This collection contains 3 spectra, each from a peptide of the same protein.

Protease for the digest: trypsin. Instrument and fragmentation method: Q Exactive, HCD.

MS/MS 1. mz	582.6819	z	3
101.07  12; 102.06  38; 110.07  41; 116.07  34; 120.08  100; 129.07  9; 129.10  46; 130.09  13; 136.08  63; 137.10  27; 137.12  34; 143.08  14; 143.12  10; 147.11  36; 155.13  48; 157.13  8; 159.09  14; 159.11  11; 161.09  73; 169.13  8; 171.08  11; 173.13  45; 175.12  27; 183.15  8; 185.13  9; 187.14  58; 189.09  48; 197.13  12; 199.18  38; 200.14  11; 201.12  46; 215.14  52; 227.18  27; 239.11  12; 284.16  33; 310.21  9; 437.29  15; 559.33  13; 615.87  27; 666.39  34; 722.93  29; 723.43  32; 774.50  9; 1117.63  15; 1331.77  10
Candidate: TSLLTLEDVK(+8.01)QELIK(+8.01)
P(correct): 99%
Lower-ranked matches: -
What each peak is: 155.13: y1, 774.50: y6, 437.29: y7++, 1117.63: y9, 559.33: y9++, 615.87: y10++, 1331.77: y11, 666.39: y11++, 722.93: y12++, 189.09: b2, 137.12: y1-H2O, 171.08: b2-H2O, 284.16: b3-H2O, 161.09: a2, 101.07: imm Q, 102.06: imm E, 723.43: y12++ isotope

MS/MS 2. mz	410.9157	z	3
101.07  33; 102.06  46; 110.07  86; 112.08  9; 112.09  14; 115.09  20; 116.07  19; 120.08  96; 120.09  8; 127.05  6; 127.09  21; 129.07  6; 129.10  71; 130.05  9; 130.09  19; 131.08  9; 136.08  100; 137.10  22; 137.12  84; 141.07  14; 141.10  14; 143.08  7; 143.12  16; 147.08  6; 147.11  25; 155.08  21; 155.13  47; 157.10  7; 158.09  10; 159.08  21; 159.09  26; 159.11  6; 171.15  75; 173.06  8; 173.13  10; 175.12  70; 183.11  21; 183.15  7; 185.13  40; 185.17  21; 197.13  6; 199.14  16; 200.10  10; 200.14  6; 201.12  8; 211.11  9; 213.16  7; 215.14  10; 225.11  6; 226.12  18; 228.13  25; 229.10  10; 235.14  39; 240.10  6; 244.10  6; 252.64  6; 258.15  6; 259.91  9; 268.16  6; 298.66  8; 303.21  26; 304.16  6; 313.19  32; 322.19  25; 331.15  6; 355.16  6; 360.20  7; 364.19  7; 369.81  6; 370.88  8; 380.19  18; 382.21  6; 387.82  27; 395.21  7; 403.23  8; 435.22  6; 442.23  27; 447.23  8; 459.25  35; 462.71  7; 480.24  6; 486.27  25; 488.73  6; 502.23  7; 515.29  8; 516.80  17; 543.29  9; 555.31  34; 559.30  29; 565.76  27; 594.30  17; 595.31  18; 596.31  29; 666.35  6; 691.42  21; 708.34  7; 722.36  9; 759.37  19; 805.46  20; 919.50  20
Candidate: VVINNK(+8.01)LEQR(+10.01)
P(correct): 99%
Lower-ranked matches: -
What each peak is: 185.13: y1, 313.19: y2, 157.10: y2++, 442.23: y3, 555.31: y4, 691.42: y5, 805.46: y6, 403.23: y6++, 919.50: y7, 516.80: y8++, 199.14: b2, 515.29: b9-NH3++, 171.15: a2, 101.07: imm Q, 102.06: imm E

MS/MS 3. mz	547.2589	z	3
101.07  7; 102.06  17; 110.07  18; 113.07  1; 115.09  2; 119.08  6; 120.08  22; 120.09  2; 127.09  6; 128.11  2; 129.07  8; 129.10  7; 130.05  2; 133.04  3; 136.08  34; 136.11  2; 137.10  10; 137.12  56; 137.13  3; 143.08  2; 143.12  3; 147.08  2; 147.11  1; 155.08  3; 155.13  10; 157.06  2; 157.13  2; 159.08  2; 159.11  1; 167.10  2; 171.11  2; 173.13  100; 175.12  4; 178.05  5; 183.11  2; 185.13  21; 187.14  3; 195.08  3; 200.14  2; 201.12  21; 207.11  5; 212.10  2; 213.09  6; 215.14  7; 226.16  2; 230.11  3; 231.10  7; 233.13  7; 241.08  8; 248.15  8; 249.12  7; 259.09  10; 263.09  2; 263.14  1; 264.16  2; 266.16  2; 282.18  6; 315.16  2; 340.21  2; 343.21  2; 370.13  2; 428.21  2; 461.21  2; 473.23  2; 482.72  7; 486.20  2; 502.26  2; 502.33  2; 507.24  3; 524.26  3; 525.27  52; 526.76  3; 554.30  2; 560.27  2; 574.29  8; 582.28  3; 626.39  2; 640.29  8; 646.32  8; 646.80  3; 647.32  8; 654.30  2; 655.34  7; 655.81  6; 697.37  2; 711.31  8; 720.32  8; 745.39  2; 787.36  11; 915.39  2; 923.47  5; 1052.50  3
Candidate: SLEEEEK(+8.01)FDPNER(+10.01)
P(correct): 99%
Lower-ranked matches: -
What each peak is: 185.13: y1, 428.21: y3, 525.27: y4, 263.14: y4++, 640.29: y5, 787.36: y6, 923.47: y7, 1052.50: y8, 526.76: y8++, 655.81: y10++, 720.32: y11++, 201.12: b2, 582.28: y9-H2O++, 646.80: y10-H2O++, 711.31: y11-H2O++, 183.11: b2-H2O, 173.13: a2, 212.10: int. PN, 213.09: int. DP, 231.10: int. EE-CO, 241.08: int. EE-H2O, 248.15: int. EK(+8.01)-H2O, 259.09: int. EE, 266.16: int. EK(+8.01), 102.06: imm E, 120.08: imm F

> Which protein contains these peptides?
ATP-dependent RNA helicase DHX29 (DHX29, Q7Z478, Homo sapiens).

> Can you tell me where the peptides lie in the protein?
VVINNKLEQR (88-97), SLEEEEKFDPNER (251-263), TSLLTLEDVKQELIK (1169-1183).

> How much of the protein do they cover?
The peptides include 38 of the 1369 residues of the protein (3%).